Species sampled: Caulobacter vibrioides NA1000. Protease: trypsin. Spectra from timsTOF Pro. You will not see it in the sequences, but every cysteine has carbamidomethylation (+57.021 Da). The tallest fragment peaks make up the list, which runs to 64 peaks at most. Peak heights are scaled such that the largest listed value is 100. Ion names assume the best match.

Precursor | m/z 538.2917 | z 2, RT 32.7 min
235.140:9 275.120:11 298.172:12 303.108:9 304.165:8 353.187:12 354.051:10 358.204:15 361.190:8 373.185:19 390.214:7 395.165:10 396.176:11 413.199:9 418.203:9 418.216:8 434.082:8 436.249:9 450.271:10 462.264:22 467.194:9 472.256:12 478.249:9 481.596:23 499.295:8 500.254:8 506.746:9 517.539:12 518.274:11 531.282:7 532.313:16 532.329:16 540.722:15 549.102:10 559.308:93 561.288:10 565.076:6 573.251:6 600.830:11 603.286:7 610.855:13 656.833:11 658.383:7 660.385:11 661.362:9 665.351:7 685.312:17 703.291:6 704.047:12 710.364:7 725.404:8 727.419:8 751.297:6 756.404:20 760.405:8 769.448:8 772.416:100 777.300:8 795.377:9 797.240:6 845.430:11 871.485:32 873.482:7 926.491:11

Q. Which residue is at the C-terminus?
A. K = lysine.

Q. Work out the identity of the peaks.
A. 772.416 = y7, 559.308 = y5, 871.485 = y8, 462.264 = y4, 418.203 = b4, 436.249 = y8++, 727.419 = b7, 361.190 = internal-FVN, 304.165 = b3, 500.254 = b5-NH3, 390.214 = a4, 658.383 = y6

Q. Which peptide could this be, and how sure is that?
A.
1. GFVNVPLSDK [99%]

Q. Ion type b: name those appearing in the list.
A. b3, b4 and b7.

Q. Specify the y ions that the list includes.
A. y4, y5, y6, y7 and y8.